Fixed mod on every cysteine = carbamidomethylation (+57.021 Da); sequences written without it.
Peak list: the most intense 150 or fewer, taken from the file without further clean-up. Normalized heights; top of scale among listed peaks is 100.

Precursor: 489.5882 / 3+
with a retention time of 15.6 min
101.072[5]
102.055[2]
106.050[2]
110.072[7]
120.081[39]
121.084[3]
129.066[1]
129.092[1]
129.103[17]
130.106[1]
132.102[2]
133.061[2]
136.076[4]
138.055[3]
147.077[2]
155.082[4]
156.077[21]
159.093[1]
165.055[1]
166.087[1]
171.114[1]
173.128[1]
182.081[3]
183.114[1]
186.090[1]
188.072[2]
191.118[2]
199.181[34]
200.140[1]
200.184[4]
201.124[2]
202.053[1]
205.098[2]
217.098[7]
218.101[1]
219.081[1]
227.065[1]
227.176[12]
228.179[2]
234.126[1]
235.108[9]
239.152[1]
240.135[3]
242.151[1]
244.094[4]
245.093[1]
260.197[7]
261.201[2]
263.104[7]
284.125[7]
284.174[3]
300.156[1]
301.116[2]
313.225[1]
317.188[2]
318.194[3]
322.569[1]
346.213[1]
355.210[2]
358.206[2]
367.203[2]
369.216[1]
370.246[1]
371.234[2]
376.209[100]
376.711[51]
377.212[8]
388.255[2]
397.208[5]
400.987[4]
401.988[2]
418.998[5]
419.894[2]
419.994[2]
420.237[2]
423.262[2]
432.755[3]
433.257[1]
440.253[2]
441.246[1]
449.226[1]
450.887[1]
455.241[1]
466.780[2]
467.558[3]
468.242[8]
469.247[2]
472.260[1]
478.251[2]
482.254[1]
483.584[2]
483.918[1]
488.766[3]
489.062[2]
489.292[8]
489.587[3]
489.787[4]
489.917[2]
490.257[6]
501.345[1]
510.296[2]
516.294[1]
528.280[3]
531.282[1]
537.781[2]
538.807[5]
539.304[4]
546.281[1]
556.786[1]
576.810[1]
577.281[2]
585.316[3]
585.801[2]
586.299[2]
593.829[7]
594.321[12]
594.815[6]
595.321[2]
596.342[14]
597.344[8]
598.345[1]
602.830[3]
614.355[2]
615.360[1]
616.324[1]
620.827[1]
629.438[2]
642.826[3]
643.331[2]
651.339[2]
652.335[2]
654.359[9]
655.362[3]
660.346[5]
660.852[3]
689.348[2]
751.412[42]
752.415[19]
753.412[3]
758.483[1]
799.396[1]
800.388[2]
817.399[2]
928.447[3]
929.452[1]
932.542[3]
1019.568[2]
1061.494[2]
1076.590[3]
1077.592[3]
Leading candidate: FDQGSSSEKIQKL
Posterior probability: 0.99
Modified residues: none | Monoisotopic mass: 1465.7413 Da | Bonds covered: 12 of 12 | Protein match: Chymotrypsinogen A (P00766) | Position in protein: 71-83 | Specificity: one end was not made by the enzyme | Residues whose order the peaks leave open: none
Matched peaks:
101.07	Imm-Q
102.06	Imm-E
120.08	Imm-F
121.08	Imm-F 13C
132.10	y1+
235.11	a2+
245.09	b2-H2O+
260.20	y2+
261.20	y2+ 13C
263.10	b2+
301.12	DQG internal
370.25	y3-H2O+
371.23	y3-NH3+
388.26	y3+
423.26	y7++
466.78	y8++
483.58	p-H2O+++
483.92	p-H2O+++ 13C
489.59	p+++
489.92	p+++ 13C
501.35	y4+
510.30	y9++
538.81	y10++
539.30	y10++ 13C
593.83	y11-H2O++
594.32	y11-NH3++
602.83	y11++
629.44	y5+
651.34	y12-H2O++
660.35	y12++
660.85	y12++ 13C
758.48	y6+
932.54	y8+
1019.57	y9+
1061.49	b10-H2O+
1076.59	y10+
1077.59	y10+ 13C

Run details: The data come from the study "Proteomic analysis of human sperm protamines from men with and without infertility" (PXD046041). The sample originates from Homo sapiens. Sample details: material: sperm; extract: acid-extracted protamines, gel bands of protamine 1 and 2. Protein digestion was performed with chymotrypsin. The peptides were measured on Orbitrap Fusion Lumos.